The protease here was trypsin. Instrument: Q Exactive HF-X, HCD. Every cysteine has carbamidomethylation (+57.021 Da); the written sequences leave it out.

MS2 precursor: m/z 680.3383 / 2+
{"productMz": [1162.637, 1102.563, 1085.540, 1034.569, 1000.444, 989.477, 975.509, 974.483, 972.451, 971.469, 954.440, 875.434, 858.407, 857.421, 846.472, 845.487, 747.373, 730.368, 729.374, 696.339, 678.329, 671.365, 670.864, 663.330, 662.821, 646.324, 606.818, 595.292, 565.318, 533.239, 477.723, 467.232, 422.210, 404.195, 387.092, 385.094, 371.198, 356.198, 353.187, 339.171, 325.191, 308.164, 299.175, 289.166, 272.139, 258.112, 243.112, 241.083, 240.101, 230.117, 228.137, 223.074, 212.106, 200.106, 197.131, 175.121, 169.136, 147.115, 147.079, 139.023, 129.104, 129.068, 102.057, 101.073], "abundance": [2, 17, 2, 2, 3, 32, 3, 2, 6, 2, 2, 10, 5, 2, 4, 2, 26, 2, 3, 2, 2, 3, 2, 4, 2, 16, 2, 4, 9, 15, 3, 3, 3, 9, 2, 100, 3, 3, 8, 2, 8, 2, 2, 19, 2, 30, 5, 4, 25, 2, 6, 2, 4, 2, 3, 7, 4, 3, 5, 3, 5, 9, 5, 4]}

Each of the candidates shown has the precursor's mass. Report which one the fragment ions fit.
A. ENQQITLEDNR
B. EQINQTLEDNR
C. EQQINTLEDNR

Option B: EQINQTLEDNR. Totals of matched b and y ions: 6 for A, 11 for B and 9 for C.

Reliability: firm, 99%
Matched peaks: immonium Q 101.073, a1 102.057, y1 175.121, int(IN) 228.137, a2 230.117, b2-H2O 240.101, b2-NH3 241.083, int(NQ) 243.112, b2 258.112, y2-NH3 272.139, y2 289.166, b3-H2O 353.187, int(QIN) 356.198, b3 371.198, y3 404.195, b4-H2O 467.232, y4 533.239, b5-H2O 595.292, y5 646.324, b6-H2O 696.339, y6 747.373, y7-H2O 857.421, y7-NH3 858.407, y7 875.434, y8-H2O 971.469, y8-NH3 972.451, y8 989.477, y9-NH3 1085.540, y9 1102.563